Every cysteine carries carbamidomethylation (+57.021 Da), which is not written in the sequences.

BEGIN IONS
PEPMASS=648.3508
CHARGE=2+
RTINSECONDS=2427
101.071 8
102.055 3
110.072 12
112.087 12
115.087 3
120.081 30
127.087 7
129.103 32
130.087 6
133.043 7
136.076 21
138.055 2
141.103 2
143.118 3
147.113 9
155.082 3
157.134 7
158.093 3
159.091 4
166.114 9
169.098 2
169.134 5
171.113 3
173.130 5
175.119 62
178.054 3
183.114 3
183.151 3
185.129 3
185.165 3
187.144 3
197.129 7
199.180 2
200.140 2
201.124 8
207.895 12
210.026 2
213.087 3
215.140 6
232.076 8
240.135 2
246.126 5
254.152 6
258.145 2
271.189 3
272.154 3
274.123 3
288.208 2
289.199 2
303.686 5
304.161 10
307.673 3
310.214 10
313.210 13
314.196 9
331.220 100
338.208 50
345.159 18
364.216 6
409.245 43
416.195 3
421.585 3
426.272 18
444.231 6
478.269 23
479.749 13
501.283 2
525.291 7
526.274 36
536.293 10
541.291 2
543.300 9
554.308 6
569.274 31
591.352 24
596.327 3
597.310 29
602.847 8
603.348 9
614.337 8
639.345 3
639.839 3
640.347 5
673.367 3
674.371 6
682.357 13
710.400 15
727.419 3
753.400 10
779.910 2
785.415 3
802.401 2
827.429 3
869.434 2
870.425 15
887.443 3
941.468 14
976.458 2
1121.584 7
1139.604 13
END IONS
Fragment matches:
- 175.119: y1 +R
- 331.220: y2 +R
- 543.300: y4 +PD
- 614.337: y5 +A
- 307.673: y5^2
- 727.419: y6 +L
- 364.216: y6^2
- 887.443: y7 +C
- 444.231: y7^2
- 479.749: y8^2 +A
- 536.293: y9^2 +I
- 338.208: b3 +(pyro)-QLI
- 409.245: b4 +A
- 569.274: b5 +C
- 682.357: b6 +L
- 753.400: b7 +A
- 1121.584: b10 +PDR
- 158.093: y1-17
- 313.210: y2-18
- 314.196: y2-17
- 525.291: y4-18
- 526.274: y4-17
- 596.327: y5-18
- 597.310: y5-17
- 710.400: y6-17
- 869.434: y7-18
- 870.425: y7-17
- 941.468: y8-17
- 197.129: a2
- 310.214: a3
- 639.345: prec-18^2
- 639.839: prec-17^2
- 141.103: int. AP-28
- 157.134: int. IA-28
- 169.098: int. AP
- 185.129: int. IA
- 213.087: int. PD
- 232.076: int. AC
- 246.126: int. CL-28
- 274.123: int. CL
- 345.159: int. IAC
- 416.195: int. ACLA
- 101.071: Imm-Q
- 112.087: Imm-R-17
- 133.043: Imm-C(cam)
Proposed sequence: (pyro)-QLIACLAPDRR, confident, 99%
Modified residues: cyclisation to pyroglutamate on the N-terminus | Formula: C55H94N18O16S | Monoisotopic mass: 1294.6816 Da | Mass error: +4.2 ppm | Share of listed intensity explained: 63% | Bond coverage: 8 of 10 | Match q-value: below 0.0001

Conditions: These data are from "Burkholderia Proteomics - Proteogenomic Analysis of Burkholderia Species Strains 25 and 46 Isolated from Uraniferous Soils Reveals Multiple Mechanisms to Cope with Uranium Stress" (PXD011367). Source species: Burkholderia sp. H5.7(2011). Sample details: strain: SRS-46; genome: SAMN08567954; material: cells; treatment: uranyl nitrate; dose: 1000 µM uranium; time: 1 day; medium: 4 M medium with 0.04% yeast extract. The protein sample was treated with trypsin for digestion. Analysis was carried out on Q Exactive.